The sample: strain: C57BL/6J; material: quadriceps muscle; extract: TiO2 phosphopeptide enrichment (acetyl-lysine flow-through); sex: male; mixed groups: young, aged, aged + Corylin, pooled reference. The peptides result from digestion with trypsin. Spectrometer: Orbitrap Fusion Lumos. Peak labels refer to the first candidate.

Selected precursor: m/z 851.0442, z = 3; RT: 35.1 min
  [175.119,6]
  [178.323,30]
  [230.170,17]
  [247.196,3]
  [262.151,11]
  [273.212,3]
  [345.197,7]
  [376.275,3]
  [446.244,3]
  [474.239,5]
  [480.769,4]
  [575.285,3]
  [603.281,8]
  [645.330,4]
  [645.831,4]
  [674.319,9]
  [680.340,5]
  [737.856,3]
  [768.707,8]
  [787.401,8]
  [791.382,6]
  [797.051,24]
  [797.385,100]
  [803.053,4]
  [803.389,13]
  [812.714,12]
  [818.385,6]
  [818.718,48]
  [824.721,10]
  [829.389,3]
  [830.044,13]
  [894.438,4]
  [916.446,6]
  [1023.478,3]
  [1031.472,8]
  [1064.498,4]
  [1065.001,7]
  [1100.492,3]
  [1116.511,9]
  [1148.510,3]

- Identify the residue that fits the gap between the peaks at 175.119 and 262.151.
  The residue mass of serine (S) is 87.032, which matches the gap of 87.032.

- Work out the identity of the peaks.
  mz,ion
175.119,y1 +R
262.151,y2 +S
345.197,b1 +(tmt)-D
474.239,b2 +E
603.281,b3 +E
674.319,b4 +A
787.401,b5 +L
916.446,b6 +E
1031.472,b7 +D
1100.492,b8-H3PO4
446.244,a2
575.285,a3
818.385,precursor-H3PO4+++
230.170,tag ion

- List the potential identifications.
  (tmt)-DEEALEDS(ph)AEEK(tmt)M(ox)EESR
Confidence: 95%
Other possibilities: (tmt)-DEEALEDSAEEK(tmt)M(ox)EES(ph)R 5%
Too few site-determining ions to place the modification firmly.

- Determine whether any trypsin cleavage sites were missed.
  Missed sites: 1, after K12.

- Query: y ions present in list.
  y1 and y2.